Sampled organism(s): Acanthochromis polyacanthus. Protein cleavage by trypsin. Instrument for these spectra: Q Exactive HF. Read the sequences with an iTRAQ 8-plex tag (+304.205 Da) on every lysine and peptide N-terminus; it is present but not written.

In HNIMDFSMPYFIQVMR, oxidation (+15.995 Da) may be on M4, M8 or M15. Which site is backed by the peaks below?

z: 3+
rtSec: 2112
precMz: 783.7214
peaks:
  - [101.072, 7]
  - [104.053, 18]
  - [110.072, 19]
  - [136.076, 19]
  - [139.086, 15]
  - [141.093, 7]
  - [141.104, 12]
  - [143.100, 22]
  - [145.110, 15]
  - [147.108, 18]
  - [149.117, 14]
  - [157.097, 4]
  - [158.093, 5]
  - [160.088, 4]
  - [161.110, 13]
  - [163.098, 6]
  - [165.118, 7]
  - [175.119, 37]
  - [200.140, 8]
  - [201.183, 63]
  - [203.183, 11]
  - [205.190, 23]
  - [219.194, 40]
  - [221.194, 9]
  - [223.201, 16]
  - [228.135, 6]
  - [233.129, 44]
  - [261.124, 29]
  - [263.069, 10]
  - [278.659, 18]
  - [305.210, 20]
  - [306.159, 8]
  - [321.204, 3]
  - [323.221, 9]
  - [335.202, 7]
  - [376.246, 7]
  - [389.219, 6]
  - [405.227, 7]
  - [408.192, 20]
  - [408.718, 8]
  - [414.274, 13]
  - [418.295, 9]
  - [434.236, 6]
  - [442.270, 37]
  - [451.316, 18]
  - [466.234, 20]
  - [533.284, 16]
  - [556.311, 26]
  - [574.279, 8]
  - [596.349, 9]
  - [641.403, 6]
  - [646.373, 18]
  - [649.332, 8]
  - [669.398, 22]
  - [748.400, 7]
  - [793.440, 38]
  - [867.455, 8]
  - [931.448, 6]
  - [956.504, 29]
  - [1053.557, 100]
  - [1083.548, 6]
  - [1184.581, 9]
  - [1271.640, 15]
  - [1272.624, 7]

With the modification at M4, the peptide reads HNIM(+15.99)DFSMPYFIQVMR. Putting the modification on M4 matches b5 2+ at 466.234, y9 at 1184.581 and y10 at 1271.640; putting it on M8 does not. The signal assigned to y6 at 793.440, y7 at 956.504 and y8 at 1053.557 is compatible with M4 and not with M15.

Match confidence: 0.99
Peak identities: y1 175.119; y2 306.159; y3 405.227; y4 533.284; y5 646.373; y6 793.440; y7 956.504; y8 1053.557; y9 1184.581; y10 1271.640; b1 442.270; b2 556.311; b2 2+ 278.659; b3 669.398; b3 2+ 335.202; b4 2+ 408.718; b5 931.448; b5 2+ 466.234; y1-NH3 158.093; b5-CH4SO 867.455; b7-H2O 2+ 574.279; a1 414.274; a3 641.403; int. NI-CO 200.140; int. NI 228.135; int. IM(+15.99) 261.124; int. M(+15.99)D 263.069; int. FIQ 389.219; int. PYF 408.192; int. PYFIQ 649.332; int. PYFIQV 748.400; imm. Q 101.072; imm. M 104.053; imm. H 110.072; imm. Y 136.076; tag ion 305.210